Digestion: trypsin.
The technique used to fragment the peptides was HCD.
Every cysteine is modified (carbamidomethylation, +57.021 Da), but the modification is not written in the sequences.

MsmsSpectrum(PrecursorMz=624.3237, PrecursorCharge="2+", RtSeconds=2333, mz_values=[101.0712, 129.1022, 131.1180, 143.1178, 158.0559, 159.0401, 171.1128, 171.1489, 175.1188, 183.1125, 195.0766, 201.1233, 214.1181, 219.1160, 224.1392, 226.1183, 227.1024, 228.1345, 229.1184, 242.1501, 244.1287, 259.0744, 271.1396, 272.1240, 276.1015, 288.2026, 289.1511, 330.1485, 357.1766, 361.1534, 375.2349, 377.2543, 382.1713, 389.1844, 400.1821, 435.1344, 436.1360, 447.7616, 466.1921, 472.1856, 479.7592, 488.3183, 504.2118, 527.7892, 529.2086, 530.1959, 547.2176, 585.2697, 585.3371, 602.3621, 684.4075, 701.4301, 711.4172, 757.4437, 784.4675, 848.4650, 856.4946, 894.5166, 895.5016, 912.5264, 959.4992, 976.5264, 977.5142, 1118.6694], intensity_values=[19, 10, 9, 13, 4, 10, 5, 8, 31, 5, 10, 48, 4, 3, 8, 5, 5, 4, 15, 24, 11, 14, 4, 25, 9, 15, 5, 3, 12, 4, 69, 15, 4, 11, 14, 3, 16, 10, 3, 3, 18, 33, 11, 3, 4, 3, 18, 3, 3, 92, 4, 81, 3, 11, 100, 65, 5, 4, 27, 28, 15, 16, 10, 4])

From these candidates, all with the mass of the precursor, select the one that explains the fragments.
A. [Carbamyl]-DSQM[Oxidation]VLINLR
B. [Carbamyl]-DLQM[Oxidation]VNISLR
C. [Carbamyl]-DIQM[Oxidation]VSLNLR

Candidate B, [Carbamyl]-DLQM[Oxidation]VNISLR. b and y ion matches: 3 for A, 12 for B and 10 for C.

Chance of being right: 85%
Annotated peaks: 101.0712 [immonium Q]; 159.0401 [b1]; 175.1188 [y1]; 183.1125 [internal IS-H2O]; 201.1233 [internal IS]; 214.1181 [internal VN]; 228.1345 [internal NI]; 242.1501 [internal LQ]; 244.1287 [a2]; 272.1240 [b2]; 276.1015 [internal QM[Oxidation]]; 288.2026 [y2]; 361.1534 [internal M[Oxidation]VN]; 375.2349 [y3]; 382.1713 [b3-H2O]; 389.1844 [internal LQM[Oxidation]]; 400.1821 [b3]; 479.7592 [y8-H2O^2]; 488.3183 [y4]; 529.2086 [b4-H2O]; 530.1959 [b4-NH3]; 547.2176 [b4]; 585.3371 [y5-NH3]; 602.3621 [y5]; 684.4075 [y6-NH3]; 701.4301 [y6]; 784.4675 [y7-CH4SO]; 848.4650 [y7]; 912.5264 [y8-CH4SO]; 959.4992 [y8-NH3]; 976.5264 [y8]